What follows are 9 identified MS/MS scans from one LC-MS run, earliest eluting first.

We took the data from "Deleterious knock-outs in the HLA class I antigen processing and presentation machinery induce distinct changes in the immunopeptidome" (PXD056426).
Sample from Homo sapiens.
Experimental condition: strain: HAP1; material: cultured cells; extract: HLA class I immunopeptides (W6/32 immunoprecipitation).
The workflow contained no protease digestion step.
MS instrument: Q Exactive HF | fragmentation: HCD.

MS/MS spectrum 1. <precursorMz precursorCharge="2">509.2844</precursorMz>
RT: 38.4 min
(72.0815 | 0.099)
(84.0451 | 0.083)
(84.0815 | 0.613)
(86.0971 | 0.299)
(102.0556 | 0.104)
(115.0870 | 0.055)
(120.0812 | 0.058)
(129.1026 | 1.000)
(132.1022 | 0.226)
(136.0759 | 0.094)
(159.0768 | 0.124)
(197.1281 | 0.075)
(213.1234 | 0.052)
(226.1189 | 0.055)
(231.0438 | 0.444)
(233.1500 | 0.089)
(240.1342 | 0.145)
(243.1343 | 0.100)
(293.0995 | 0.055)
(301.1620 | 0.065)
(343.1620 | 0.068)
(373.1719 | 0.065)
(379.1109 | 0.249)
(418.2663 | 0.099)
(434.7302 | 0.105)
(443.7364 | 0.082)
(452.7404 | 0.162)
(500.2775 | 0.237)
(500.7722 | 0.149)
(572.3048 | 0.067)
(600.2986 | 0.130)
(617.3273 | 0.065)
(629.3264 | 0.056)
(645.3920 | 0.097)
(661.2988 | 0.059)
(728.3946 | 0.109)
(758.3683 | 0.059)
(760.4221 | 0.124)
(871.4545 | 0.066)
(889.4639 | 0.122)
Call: KEDGGLKGTL
Confidence: 99%
Formula: C43H76N12O16 | Error: +3.9 ppm | Taxon: Homo sapiens
What each peak is: 84.0815 (imm K-NH3); 86.0971 (imm L/I); 500.2775 (precursor-H2O(2+)); 132.1022 (y_1); 500.7722 (precursor-NH3(2+)); 240.1342 (b_2-H2O); 600.2986 (b_6); 760.4221 (y_8); 889.4639 (y_9); 728.3946 (b_7); 434.7302 (b_9-H2O(2+)); 102.0556 (imm E); 418.2663 (y_4); 645.3920 (y_7); 233.1500 (y_2); 84.0451 (imm E-H2O); 443.7364 (b_9(2+)); 343.1620 (int(DGGL)); 572.3048 (a_6); 871.4545 (y_9-H2O); 373.1719 (b_3)

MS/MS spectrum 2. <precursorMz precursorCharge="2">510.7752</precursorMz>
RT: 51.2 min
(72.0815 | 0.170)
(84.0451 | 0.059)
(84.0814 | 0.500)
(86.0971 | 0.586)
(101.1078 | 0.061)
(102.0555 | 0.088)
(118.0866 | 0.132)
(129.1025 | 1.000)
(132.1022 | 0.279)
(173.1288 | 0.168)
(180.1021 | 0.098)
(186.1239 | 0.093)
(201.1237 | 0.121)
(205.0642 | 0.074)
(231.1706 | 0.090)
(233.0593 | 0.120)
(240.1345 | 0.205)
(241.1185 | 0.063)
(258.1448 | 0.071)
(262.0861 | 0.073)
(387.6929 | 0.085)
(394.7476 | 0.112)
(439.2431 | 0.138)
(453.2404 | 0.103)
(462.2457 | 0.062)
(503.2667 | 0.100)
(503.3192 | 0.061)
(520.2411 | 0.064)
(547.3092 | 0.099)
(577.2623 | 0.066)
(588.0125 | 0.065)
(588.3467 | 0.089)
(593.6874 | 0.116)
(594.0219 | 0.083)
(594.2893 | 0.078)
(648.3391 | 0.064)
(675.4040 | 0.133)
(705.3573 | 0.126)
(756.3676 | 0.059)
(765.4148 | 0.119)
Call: CEIKEKTGL
Confidence: 90%
What each peak is: 86.0971 (imm L/I); 84.0814 (imm K-NH3); 132.1022 (y_1); 675.4040 (y_6); 201.1237 (y_4-NH3(2+)); 233.0593 (b_2); 394.7476 (y_7(2+)); 547.3092 (y_5); 102.0555 (imm E); 205.0642 (a_2); 101.1078 (imm K); 84.0451 (imm E-H2O)

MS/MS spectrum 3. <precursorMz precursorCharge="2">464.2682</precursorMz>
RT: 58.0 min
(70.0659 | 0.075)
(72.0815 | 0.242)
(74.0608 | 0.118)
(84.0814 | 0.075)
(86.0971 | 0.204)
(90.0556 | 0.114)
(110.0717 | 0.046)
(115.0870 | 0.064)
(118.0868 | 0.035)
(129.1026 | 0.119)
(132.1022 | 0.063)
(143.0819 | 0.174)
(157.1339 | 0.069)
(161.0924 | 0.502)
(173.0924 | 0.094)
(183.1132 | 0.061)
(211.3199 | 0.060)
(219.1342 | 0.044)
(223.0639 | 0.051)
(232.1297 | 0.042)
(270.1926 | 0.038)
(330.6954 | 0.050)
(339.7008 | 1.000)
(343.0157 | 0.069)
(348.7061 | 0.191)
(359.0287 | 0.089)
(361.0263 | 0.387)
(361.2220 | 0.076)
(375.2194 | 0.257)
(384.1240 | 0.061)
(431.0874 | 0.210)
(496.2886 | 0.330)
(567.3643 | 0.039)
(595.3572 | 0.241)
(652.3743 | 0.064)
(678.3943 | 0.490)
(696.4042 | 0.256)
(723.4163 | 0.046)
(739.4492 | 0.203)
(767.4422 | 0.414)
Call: RLEPVTAAA
Confidence: 99%
Formula: C40H70N12O13 | Error: +3.6 ppm | Taxon: Homo sapiens
What each peak is: 339.7008 (b_6-H2O(2+)); 161.0924 (y_2); 678.3943 (b_6-H2O); 767.4422 (b_7); 496.2886 (b_4); 375.2194 (b_7-H2O(2+)); 696.4042 (b_6); 72.0815 (imm V); 595.3572 (b_5); 86.0971 (imm L/I); 739.4492 (a_7); 348.7061 (b_6(2+)); 143.0819 (y_2-H2O); 74.0608 (imm T); 90.0556 (y_1); 173.0924 (int(TA)); 70.0659 (imm P); 232.1297 (y_3); 567.3643 (a_5); 270.1926 (b_2)

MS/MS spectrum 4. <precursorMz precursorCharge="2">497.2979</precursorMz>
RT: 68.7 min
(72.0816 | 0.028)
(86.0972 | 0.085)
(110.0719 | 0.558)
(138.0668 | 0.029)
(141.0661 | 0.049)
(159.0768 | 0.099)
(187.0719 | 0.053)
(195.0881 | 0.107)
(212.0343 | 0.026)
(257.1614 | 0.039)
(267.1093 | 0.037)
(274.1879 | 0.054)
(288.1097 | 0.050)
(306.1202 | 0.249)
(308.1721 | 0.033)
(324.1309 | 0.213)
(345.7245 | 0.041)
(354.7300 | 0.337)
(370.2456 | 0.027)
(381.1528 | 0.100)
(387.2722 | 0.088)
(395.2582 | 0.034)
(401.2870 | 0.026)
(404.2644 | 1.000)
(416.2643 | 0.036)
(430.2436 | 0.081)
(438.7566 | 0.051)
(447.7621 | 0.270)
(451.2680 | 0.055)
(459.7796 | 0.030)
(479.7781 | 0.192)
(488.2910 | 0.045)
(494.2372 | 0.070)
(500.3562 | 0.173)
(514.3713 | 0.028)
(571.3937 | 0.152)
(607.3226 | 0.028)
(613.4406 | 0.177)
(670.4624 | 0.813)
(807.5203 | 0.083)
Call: GEHGLIIRV
Confidence: 99%
Formula: C44H76N14O12 | Error: +4.6 ppm | Taxon: Homo sapiens
What each peak is: 404.2644 (y_7(2+)); 670.4624 (y_6); 110.0719 (imm H); 306.1202 (b_3-H2O); 324.1309 (b_3); 613.4406 (y_5); 500.3562 (y_4); 195.0881 (int(HG)); 381.1528 (b_4); 159.0768 (a_2); 387.2722 (y_3); 86.0972 (imm L/I); 807.5203 (y_7); 430.2436 (b_8-NH3(2+)); 494.2372 (b_5); 274.1879 (y_2); 187.0719 (b_2); 438.7566 (b_8(2+)); 488.2910 (precursor-H2O(2+)); 257.1614 (y_2-NH3); 267.1093 (int(EH)); 308.1721 (int(HGL)); 459.7796 (y_8-H2O(2+)); 72.0816 (imm V); 607.3226 (b_6); 370.2456 (y_3-NH3)

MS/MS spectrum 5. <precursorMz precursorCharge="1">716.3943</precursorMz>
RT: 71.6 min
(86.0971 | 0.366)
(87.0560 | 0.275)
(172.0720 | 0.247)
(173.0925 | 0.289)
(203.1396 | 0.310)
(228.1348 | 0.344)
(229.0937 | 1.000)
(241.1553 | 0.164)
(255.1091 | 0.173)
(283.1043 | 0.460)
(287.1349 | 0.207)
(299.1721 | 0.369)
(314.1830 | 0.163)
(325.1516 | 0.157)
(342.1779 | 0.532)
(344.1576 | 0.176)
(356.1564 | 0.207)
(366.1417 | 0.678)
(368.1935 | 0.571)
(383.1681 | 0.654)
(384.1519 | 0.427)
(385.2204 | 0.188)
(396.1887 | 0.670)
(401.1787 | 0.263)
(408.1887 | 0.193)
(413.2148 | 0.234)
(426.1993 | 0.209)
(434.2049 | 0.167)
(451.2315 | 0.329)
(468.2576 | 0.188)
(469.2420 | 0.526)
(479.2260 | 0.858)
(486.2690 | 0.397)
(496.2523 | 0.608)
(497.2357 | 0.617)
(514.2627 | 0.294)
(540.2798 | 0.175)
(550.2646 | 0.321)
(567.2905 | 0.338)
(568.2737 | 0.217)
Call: TANGGLAL
Confidence: 99%
Formula: C30H53N9O11 | Error: +0.8 ppm | Taxon: Homo sapiens
What each peak is: 229.0937 (int(NGG)); 383.1681 (b_5-H2O); 497.2357 (b_6-NH3); 496.2523 (b_6-H2O); 342.1779 (int(NGGL)); 384.1519 (b_5-NH3); 486.2690 (a_6); 299.1721 (int(GGLA)); 86.0971 (imm L/I); 228.1348 (int(GGL)); 567.2905 (b_7-H2O); 203.1396 (y_2); 514.2627 (b_6); 173.0925 (b_2); 87.0560 (imm N); 401.1787 (b_5); 568.2737 (b_7-NH3); 287.1349 (b_3); 344.1576 (b_4)

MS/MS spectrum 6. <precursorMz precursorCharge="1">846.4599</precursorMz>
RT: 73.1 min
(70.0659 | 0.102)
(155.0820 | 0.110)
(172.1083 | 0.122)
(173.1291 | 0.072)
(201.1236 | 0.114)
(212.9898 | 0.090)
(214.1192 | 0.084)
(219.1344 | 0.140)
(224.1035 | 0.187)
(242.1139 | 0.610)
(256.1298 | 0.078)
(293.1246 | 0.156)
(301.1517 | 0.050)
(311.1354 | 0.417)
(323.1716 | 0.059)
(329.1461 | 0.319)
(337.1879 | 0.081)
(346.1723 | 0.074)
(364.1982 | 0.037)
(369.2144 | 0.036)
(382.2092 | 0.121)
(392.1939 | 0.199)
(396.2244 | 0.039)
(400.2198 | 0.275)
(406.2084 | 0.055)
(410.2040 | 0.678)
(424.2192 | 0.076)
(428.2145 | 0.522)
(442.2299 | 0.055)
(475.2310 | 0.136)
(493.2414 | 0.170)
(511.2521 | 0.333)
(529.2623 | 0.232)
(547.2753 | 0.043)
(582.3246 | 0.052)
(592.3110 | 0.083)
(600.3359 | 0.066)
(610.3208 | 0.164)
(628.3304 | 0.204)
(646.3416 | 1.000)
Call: SLPGSSVTV
Confidence: 99%
Formula: C36H63N9O14 | Error: +3.8 ppm | Taxon: Homo sapiens
What each peak is: 646.3416 (y_7); 242.1139 (int(PGS)); 428.2145 (int(PGSSV)); 511.2521 (b_6-H2O); 329.1461 (int(PGSS)); 529.2623 (b_6); 628.3304 (b_7); 224.1035 (int(PGS-H2O)); 610.3208 (b_7-H2O); 219.1344 (y_2); 201.1236 (b_2); 70.0659 (imm P); 337.1879 (b_4-H2O); 424.2192 (b_5-H2O); 173.1291 (a_2); 600.3359 (a_7); 442.2299 (b_5)

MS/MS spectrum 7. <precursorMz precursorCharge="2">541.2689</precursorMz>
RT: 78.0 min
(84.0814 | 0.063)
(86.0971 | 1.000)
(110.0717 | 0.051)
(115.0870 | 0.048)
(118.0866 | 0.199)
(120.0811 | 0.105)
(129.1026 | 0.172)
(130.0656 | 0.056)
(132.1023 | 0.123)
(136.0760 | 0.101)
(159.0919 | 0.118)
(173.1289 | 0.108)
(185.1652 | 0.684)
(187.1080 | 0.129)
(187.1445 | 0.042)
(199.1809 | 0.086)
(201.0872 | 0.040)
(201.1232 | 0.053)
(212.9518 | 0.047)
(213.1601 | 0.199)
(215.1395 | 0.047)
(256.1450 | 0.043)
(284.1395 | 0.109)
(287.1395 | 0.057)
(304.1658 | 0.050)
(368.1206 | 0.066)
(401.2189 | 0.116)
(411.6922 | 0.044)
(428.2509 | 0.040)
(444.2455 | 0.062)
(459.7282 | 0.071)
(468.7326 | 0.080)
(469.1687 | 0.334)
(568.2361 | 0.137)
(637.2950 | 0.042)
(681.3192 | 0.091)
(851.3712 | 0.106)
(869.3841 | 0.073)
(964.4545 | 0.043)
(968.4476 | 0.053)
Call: IVDDHTPWV
Confidence: 99%
Formula: C50H72N12O15 | Error: -0.7 ppm | Taxon: Homo sapiens
What each peak is: 86.0971 (imm L/I); 185.1652 (a_2); 469.1687 (int(DDHT)); 118.0866 (y_1); 213.1601 (b_2); 159.0919 (imm W); 401.2189 (y_3); 284.1395 (int(PW)); 851.3712 (y_7-H2O); 681.3192 (b_6); 869.3841 (y_7); 368.1206 (int(DDH)); 968.4476 (y_8); 110.0717 (imm H); 304.1658 (y_2); 964.4545 (b_8); 256.1450 (int(PW-CO))

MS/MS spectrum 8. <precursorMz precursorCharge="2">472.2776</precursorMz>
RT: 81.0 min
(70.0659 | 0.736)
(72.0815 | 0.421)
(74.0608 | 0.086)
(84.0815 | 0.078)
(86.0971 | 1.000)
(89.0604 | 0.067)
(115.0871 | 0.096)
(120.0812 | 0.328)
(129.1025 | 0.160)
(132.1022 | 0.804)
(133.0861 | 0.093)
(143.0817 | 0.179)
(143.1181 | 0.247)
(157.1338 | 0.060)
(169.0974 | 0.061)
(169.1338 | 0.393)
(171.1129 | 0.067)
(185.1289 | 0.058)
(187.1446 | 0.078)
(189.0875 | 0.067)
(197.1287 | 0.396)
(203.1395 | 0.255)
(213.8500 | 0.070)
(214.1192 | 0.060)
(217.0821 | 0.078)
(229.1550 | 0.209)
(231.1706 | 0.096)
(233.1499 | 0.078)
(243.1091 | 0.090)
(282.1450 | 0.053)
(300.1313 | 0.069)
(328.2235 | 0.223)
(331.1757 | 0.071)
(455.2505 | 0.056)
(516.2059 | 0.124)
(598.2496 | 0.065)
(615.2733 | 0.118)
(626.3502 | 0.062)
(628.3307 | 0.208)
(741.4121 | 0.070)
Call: KEVGDVIAL
Confidence: 90%
Formula: C42H74N10O14 | Error: +2.2 ppm | Taxon: Homo sapiens
What each peak is: 86.0971 (imm L/I); 132.1022 (y_1); 72.0815 (imm V); 203.1395 (y_2); 628.3307 (b_6); 84.0815 (imm K-NH3); 741.4121 (b_7); 185.1289 (y_2-H2O)

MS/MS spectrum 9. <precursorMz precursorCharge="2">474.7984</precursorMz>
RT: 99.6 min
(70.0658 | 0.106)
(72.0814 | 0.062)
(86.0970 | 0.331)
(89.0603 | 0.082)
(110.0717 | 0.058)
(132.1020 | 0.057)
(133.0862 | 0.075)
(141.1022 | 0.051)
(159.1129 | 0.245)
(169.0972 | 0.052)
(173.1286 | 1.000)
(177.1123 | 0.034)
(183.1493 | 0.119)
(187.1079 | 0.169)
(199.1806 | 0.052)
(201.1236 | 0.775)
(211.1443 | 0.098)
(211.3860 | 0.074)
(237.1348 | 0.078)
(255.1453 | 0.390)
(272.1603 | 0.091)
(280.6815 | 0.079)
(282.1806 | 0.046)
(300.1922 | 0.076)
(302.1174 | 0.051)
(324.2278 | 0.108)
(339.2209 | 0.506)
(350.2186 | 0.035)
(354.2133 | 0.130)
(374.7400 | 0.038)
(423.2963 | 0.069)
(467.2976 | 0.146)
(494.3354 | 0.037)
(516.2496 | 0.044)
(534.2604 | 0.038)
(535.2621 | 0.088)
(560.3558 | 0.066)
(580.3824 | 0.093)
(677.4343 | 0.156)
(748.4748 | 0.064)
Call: SLAPIIVHV
Confidence: 99%
Formula: C45H77N11O11 | Error: +1.9 ppm | Taxon: Homo sapiens
What each peak is: 173.1286 (a_2); 201.1236 (b_2); 339.2209 (y_6(2+)); 255.1453 (y_2); 86.0970 (imm L/I); 677.4343 (y_6); 467.2976 (y_4); 354.2133 (y_3); 183.1493 (int(PI-CO)); 324.2278 (int(PII)); 70.0658 (imm P); 211.1443 (int(PI)); 580.3824 (y_5); 272.1603 (b_3); 237.1348 (y_2-H2O); 423.2963 (int(PIIV)); 560.3558 (int(PIIVH)); 748.4748 (y_7); 72.0814 (imm V); 110.0717 (imm H); 169.0972 (int(AP)); 141.1022 (int(AP-CO)); 282.1806 (int(LAP)); 374.7400 (y_7(2+)); 350.2186 (int(IVH))